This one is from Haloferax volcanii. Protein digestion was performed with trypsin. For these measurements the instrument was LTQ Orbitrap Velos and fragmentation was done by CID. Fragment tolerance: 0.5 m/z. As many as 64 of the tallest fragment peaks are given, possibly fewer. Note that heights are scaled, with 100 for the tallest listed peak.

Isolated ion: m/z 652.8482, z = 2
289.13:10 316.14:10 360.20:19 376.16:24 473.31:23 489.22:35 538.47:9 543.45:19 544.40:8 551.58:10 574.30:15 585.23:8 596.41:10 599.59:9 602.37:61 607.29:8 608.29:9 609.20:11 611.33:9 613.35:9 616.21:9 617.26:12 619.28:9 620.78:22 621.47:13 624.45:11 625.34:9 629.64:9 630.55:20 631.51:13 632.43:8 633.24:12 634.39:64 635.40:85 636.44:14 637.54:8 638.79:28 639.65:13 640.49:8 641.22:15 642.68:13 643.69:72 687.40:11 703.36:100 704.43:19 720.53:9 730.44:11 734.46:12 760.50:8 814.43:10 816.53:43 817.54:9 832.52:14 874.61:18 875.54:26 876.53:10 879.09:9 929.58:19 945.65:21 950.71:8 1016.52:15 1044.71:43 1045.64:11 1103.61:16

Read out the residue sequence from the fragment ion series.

Given a precursor m/z of 652.8482 and a charge of 2+, the neutral mass equals 1303.682 Da.

y series (read from the C-terminus; start 19.018, water plus a proton):
y2 289.13: +270.11 = a mass that would fit N + R
y3 360.20: +71.07 = A
y4 473.31: +113.11 = L/I
y5 602.37: +129.06 = E
y6 703.36: +100.99 = T
y7 816.53: +113.17 = L/I
y8 929.58: +113.05 = L/I
y9 1044.71: +115.13 = D
Subtract the last y ion from the whole peptide (MH+): 259.98 = a mass that would fit E + M, or F + L/I, or L/I + M(+15.99), or P + Y

Reading the b ions from the N-terminus, with a proton (1.007) as the start:
b(n) 376.16: +375.15 = a gap, not read here
b(n) 489.22: +113.06 = L/I
b(n) 832.52: +343.30 = a gap, not read here
b(n) 945.65: +113.13 = L/I
b(n) 1016.52: +70.87 = A
From the last b ion to the whole peptide (MH+ - H2O): 270.16 = a mass that would fit N + R

Together the steps give [gap 259.98]DLLTELA[gap 270.11], with each open stretch written as its mass. Read L as L or I.

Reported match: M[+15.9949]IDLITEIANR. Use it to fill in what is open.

Gap 259.98 -> M[+15.9949]I (260.119)
Gap 270.11 -> NR (270.144)
Whole peptide: calculated 1303.681 Da, measured 1303.682.

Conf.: 99%
Marked peaks: {"703.36": "y6", "643.69": "parent-H2O++", "602.37": "y5", "1044.71": "y9", "816.53": "y7", "489.22": "b4", "376.16": "b3", "473.31": "y4", "945.65": "b8", "360.20": "y3", "929.58": "y8", "704.43": "y6 M+1", "1016.52": "b9", "832.52": "b7", "1045.64": "y9 M+1", "814.43": "b7-H2O", "289.13": "y2", "817.54": "y7 M+1"}